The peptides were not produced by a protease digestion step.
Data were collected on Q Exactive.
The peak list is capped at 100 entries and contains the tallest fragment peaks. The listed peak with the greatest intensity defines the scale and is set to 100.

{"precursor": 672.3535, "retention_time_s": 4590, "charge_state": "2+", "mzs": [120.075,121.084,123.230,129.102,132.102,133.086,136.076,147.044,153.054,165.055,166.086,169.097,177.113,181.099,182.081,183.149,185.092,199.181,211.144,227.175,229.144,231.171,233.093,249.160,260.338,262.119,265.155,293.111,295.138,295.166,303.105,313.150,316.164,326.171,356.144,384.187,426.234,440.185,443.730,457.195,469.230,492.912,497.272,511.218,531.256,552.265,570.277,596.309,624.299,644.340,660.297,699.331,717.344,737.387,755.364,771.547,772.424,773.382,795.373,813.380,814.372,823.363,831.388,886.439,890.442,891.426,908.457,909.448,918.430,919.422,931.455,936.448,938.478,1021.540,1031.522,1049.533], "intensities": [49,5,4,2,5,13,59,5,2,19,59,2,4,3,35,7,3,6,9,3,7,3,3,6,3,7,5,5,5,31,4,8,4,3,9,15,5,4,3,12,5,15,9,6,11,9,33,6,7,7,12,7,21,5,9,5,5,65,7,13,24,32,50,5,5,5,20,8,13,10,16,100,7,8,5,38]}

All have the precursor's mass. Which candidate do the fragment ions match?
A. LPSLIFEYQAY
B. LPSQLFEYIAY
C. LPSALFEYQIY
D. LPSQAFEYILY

D - LPSQAFEYILY.

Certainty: high
Fragment matches:
mz,ion
936.448,b8
773.382,b7
136.076,Y immonium
1049.533,b9
182.081,y1
295.166,y2
908.457,a8
384.187,PSQA internal
918.430,b8-H2O
660.297,PSQAFE internal
531.256,PSQAF internal
919.422,b8-NH3
497.272,b5
211.144,b2
755.364,b7-H2O
313.150,PSQ internal
1021.540,a9
644.340,b6
183.149,a2
511.218,AFEY internal
426.234,b4
295.138,PSQ-H2O internal
1031.522,b9-H2O
440.185,FEY internal